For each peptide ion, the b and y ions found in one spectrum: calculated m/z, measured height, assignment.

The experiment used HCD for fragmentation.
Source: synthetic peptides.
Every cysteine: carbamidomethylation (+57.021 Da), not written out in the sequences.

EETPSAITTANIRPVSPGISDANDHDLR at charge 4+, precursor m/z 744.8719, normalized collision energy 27
175.119  131 y1
259.092  656 b2
270.648  33 y4++
288.203  721 y2
328.162  33 y5++
360.140  279 b3
385.183  49 y6++
403.230  33 y3
420.702  246 y7++
478.215  33 y8++
521.731  164 y9++
540.289  197 y4
578.273  49 y10++
659.336  33 y18+++
683.015  49 y19+++
698.826  82 y13++
716.698  229 y20+++
741.383  33 b14++
750.380  869 y21+++
769.359  164 y6
788.075  426 y22+++
796.887  82 y15++
811.754  180 y23+++
840.396  180 y7
840.765  312 y24+++
873.116  1000 y25+++
874.937  98 y16++
906.798  148 y26+++
931.479  115 y17++
955.423  197 y8
988.501  180 y18++
1024.019  213 y19++
1042.455  279 y9
1074.543  426 y20++
1125.067  738 y21++
1181.609  131 y22++
1212.560  33 y11
1217.128  115 y23++
1260.644  164 y24++

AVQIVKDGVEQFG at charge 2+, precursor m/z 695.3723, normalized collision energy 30
171.113  310 b2
223.108  630 y2
299.171  1000 b3
351.166  70 y3
412.255  410 b4
480.209  70 y4
511.324  200 b5
520.293  50 b10++
546.290  30 y10++
579.277  40 y5
754.446  50 b7
811.467  50 b8
879.421  220 y8
910.536  110 b9
978.489  320 y9
1039.578  170 b10
1091.573  210 y10
1167.637  190 b11
1219.632  60 y11

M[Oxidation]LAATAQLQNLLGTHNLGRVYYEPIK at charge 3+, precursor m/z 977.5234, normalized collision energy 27
147.113  95 y1
261.127  1000 b2
332.164  929 b3
357.250  333 y3
403.201  286 b4
486.292  48 y4
504.249  167 b5
575.286  71 b6
649.356  48 y5
676.372  48 y11++
812.419  48 y6
816.428  95 b8
823.936  190 y14++
847.438  24 b16++
880.478  143 y15++
911.487  48 y7
932.491  71 b18++
937.020  71 y16++
994.042  262 y17++
1058.071  333 y18++
1114.613  500 y19++
1124.610  48 y9
1141.607  48 b21++
1178.642  452 y20++
1214.161  738 y21++
1264.685  857 y22++
1287.660  48 b23++
1300.203  929 y23++
1335.722  905 y24++
1392.264  71 y25++
1392.729  95 b25++
1646.865  48 y14

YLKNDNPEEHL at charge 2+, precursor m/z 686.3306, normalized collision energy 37
269.161  1000 y2
277.155  90 b2
398.203  230 y3
548.257  110 y9++
624.299  790 y5
738.342  240 y6
853.369  160 y7
967.412  410 y8
1095.506  370 y9

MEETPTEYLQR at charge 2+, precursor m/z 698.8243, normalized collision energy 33
175.119  140 y1
261.090  540 b2
303.178  50 y2
390.133  180 b3
416.262  70 y3
453.738  180 y7++
491.181  50 b4
504.261  20 y8++
579.325  170 y4
708.367  90 y5
809.415  120 y6
906.468  1000 y7
1007.516  200 y8
1136.558  240 y9
1265.601  50 y10

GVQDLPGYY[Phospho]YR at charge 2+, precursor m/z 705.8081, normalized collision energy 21
157.097  20 b2
285.156  50 b3
338.182  10 y2
400.183  120 b4
449.678  50 y6++
506.220  10 y7++
513.267  340 b5
581.212  30 y3
610.320  10 b6
627.763  120 y9++
744.275  10 y4
801.297  40 y5
830.404  10 b8
898.349  1000 y6
1011.434  50 y7
1126.460  80 y8

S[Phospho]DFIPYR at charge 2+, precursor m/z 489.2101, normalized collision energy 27
175.119  50 y1
274.663  10 y4++
283.033  20 b2
338.182  20 y2
430.101  150 b3
435.235  1000 y3
548.319  490 y4
695.388  80 y5
810.414  20 y6

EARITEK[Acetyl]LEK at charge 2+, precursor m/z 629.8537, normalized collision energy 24
147.113  500 y1
276.155  150 y2
389.239  110 y3
435.738  270 b7++
559.345  130 y4
565.332  1000 y9++
700.362  110 b6
789.435  110 y6
870.468  290 b7
983.552  550 b8
1112.595  760 b9

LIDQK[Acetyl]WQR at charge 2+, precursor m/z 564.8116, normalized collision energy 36
175.119  140 y1
227.175  90 b2
303.178  80 y2
342.202  30 b3
489.257  180 y3
659.362  180 y4
787.421  310 y5
902.448  1000 y6
1015.532  110 y7

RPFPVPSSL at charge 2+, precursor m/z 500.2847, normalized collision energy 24
132.102  90 y1
219.134  200 y2
249.645  20 b4++
254.161  90 b2
299.179  20 b5++
306.166  10 y3
347.705  40 b6++
391.221  20 b7++
401.230  60 b3
403.219  550 y4
434.737  20 b8++
597.351  1000 b5
599.340  30 y6
746.408  40 y7
781.436  220 b7
868.468  170 b8